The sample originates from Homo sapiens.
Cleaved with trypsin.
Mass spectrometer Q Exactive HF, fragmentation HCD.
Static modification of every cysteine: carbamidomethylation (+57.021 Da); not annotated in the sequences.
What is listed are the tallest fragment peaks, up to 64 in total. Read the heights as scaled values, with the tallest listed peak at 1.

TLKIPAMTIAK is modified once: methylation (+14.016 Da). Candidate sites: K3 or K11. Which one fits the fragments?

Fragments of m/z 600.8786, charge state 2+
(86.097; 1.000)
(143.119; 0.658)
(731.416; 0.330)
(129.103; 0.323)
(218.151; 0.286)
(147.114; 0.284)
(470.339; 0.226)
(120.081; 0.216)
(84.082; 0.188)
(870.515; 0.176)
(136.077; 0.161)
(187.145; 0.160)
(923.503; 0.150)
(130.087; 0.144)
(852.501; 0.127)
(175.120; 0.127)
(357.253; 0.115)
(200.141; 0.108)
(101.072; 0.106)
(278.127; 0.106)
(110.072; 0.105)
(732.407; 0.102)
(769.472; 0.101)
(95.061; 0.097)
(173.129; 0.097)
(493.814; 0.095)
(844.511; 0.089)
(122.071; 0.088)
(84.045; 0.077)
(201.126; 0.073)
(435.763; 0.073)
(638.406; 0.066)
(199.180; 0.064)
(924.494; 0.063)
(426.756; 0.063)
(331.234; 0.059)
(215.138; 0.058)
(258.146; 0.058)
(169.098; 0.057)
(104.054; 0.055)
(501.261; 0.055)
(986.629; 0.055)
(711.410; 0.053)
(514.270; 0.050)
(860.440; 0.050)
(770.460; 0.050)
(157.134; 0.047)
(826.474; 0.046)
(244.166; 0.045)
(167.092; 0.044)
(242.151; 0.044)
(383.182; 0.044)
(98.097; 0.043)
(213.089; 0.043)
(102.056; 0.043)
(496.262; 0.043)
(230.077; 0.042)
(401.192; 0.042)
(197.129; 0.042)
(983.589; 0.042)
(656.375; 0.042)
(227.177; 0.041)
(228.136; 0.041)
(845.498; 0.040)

K3 fits y1 at 147.114, y2 at 218.151 and y7 at 731.416; the alternative, K11, fails to. It sits on K3: TLK[Methyl]IPAMTIAK.

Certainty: 0.90
Ion assignments:
84.082,immonium K-NH3
86.097,immonium L/I
104.054,immonium M
129.103,y1-H2O
130.087,y1-NH3
147.114,y1
169.098,int PA
187.145,a2
197.129,b2-H2O
200.141,y2-H2O
201.126,y2-NH3
215.138,b2
218.151,y2
331.234,y3
357.253,b3
426.756,b8-H2O^2
435.763,b8^2
470.339,b4
493.814,y9^2
514.270,int PAMTI
731.416,y7
769.472,b7
826.474,y8-H2O
844.511,y8
852.501,b8-H2O
870.515,b8
983.589,b9
986.629,y9